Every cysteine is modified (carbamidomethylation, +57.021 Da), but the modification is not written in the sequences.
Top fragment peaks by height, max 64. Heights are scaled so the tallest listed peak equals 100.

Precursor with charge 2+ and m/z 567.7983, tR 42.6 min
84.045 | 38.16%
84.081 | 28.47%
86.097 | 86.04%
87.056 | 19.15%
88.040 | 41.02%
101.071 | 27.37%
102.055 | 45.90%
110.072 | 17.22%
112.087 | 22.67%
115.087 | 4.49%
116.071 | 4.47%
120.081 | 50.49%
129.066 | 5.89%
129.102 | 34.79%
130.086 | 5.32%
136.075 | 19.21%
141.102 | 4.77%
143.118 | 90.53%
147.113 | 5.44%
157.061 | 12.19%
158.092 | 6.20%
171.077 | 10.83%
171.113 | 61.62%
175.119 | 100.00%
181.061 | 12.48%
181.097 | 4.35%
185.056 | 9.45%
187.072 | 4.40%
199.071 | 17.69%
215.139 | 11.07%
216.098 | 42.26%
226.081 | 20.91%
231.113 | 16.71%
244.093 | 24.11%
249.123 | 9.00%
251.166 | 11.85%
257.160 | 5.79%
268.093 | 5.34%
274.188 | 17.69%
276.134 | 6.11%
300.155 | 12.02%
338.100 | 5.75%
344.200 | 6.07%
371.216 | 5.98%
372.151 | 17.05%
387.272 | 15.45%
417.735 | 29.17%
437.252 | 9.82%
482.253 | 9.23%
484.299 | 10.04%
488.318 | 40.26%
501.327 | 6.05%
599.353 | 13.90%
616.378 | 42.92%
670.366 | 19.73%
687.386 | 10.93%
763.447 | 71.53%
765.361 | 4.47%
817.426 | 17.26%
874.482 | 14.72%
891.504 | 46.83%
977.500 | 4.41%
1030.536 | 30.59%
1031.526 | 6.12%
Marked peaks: y(1)+ (175.119), y(2)+ (274.188), y(3)+ (387.272), y(4)+ (488.318), y(5)+ (616.378), y(6)+ (763.447), y(7)+ (891.504), b(2)+ (244.093), b(3)+ (372.151), y(1)-NH3+ (158.092), y(2)-NH3+ (257.160), y(5)-NH3+ (599.353), y(7)-NH3+ (874.482), y(7)-H2O++ (437.252), b(2)-H2O+ (226.081), a(1)+ (87.056), a(2)+ (216.098), int. TL (215.139), int. QF (276.134), imm E-H2O (84.045), imm L/I (86.097), imm Q (101.071), imm E (102.055), imm R-NH3 (112.087), imm F (120.081)
Leading candidate: NEQFQTLVR, probability 0.65; NEQFQTIVR, probability 0.30
Observed mass: 1133.582 Da

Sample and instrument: The origin of the sample is Hyphomicrobium sp. MC8b. Enzyme used for proteolysis: trypsin. Instrument | Q Exactive HF.